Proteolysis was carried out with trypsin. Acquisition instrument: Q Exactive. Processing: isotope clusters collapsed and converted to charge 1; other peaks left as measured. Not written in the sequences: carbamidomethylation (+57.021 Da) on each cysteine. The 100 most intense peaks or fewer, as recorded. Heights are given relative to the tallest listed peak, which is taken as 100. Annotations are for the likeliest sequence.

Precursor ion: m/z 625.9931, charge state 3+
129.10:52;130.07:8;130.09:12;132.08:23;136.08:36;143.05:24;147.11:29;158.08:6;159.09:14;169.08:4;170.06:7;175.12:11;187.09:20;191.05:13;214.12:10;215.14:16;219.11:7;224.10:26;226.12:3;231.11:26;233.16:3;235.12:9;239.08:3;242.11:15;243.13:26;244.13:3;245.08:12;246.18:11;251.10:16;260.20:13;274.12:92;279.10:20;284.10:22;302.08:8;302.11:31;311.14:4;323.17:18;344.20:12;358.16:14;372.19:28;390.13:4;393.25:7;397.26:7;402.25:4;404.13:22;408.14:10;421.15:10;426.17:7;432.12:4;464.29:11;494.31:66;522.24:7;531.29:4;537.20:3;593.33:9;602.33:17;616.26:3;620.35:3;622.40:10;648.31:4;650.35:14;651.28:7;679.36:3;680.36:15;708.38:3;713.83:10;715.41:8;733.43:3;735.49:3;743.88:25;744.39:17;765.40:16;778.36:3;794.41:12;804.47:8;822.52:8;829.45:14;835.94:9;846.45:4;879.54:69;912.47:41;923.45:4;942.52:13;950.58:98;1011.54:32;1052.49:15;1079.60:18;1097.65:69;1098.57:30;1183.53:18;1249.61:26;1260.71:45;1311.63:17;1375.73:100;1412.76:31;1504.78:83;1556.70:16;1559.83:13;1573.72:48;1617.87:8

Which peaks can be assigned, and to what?
147.11 (y1 +K), 260.20 (y2 +I), 397.26 (y3 +H), 494.31 (y4 +P), 622.40 (y5 +K), 735.49 (y6 +L), 822.52 (y7 +S), 879.54 (y8 +G), 950.58 (y9 +A), 1097.65 (y10 +F), 1260.71 (y11 +Y), 1375.73 (y12 +D), 1504.78 (y13 +E), 1617.87 (y14 +L), 372.19 (b3 +[Gln->pyro-Glu]-QFL), 616.26 (b5 +ED), 129.10 (y1-H2O), 130.09 (y1-NH3), 679.36 (y12-H2O²⁺), 743.88 (y13-H2O²⁺), 231.11 (a2), 344.20 (a3), 215.14 (internal-LE-CO), 219.11 (internal-FA), 235.12 (internal-PH), 243.13 (internal-LE), 245.08 (internal-ED), 251.10 (internal-DY-CO), 279.10 (internal-DY), 311.14 (internal-YF), 426.17 (internal-DYF), 136.08 (Imm-Y)

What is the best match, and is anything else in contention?
1) [Gln->pyro-Glu]-QFLEDYFAGSLKPHIK	99%

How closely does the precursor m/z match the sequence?
Error in ppm: +0.4 (calculated m/z 625.9928).